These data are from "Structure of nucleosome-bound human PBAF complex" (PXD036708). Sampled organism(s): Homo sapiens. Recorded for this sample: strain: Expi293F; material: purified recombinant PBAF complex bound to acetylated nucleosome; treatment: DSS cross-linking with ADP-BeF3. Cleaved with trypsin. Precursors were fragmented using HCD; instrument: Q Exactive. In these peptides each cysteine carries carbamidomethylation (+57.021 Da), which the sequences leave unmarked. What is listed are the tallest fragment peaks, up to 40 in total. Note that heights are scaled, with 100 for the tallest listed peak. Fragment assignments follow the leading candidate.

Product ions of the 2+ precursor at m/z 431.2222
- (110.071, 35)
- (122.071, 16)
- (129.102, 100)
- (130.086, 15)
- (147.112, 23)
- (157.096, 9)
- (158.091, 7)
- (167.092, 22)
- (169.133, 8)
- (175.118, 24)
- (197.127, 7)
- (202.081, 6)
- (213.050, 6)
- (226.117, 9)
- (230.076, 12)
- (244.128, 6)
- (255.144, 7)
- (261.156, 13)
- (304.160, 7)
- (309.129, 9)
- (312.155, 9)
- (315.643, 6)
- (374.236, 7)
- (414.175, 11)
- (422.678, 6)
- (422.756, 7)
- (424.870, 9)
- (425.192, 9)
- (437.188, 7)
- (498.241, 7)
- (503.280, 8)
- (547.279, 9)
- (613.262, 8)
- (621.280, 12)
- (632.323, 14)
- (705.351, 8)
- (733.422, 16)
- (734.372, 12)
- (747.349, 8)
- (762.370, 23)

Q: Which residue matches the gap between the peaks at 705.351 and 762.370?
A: The peaks are 57.019 apart, matching glycine (G) with residue mass 57.021.

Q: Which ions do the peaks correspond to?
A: {"a2": 129.102, "b2": 157.096, "y1-NH3": 158.091, "y1": 175.118, "y2-NH3": 255.144, "y5": 547.279, "y7": 705.351, "y8": 762.370}

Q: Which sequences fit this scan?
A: VGGTSSTPR
Confidence: high, 99%

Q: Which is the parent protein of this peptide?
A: AT-rich interactive domain-containing protein 2 (ARID2, Q68CP9), residues 1720 to 1728.

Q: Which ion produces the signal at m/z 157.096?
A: Ion: b2. m/z: 157.096. Corresponds to the first 2 residues (VG), charge 1+.

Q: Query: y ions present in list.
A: y1, y5, y7 and y8.